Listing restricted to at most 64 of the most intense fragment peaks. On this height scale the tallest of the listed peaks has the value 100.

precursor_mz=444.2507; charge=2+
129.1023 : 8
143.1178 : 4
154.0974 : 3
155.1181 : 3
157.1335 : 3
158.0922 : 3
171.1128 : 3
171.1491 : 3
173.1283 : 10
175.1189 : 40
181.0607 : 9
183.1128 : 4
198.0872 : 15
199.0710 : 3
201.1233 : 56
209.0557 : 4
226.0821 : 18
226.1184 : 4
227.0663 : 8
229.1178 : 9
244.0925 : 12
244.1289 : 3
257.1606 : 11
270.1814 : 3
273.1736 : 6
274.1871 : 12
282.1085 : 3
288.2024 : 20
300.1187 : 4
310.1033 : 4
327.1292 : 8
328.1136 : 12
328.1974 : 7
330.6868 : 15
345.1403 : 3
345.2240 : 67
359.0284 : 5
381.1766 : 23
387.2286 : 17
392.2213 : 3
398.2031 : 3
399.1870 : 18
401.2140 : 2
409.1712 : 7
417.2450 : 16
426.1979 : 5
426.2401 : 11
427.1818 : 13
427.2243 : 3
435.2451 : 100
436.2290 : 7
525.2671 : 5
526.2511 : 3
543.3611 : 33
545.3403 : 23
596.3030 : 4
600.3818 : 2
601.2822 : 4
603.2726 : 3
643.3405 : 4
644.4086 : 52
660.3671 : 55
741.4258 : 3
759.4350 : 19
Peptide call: QDTVVAVR
Probability correct: 99%
Modified residues: none; Formula: C37H66N12O13; Explained intensity: 61%; Backbone bonds with an ion: 6 of 7; Protein match: Galactokinase (CHLRE_17g732300v5, A0A2K3CR25); Position in protein: 82-89; Protein's organism: Chlamydomonas reinhardtii; Observed mass: 886.487 Da; Residues the ladder does not order: none
Assignments: 143.12 = int VA-CO, 158.09 = y1-NH3, 171.11 = int VA, 173.13 = int TV-CO, 175.12 = y1, 183.11 = int TV-H2O, 201.12 = int TV, 226.08 = b2-H2O, 227.07 = b2-NH3, 244.09 = b2, 257.16 = y2-NH3, 270.18 = int VVA, 274.19 = y2, 327.13 = b3-H2O, 328.11 = b3-NH3, 328.20 = y3-NH3, 345.14 = b3, 345.22 = y3, 426.20 = b4-H2O, 427.18 = b4-NH3, 435.25 = parent-H2O++, 525.27 = b5-H2O, 526.25 = b5-NH3, 543.36 = y5, 596.30 = b6-H2O, 644.41 = y6, 741.43 = y7-H2O, 759.44 = y7

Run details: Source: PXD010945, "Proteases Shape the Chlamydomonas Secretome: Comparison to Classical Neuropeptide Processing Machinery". organism=Chlamydomonas reinhardtii. Conditions of this sample: material: soluble secretome of mating gametes; extract: SDS-PAGE gel slice, tryptic digest. Proteolysis: trypsin. Source instrument: Orbitrap Fusion.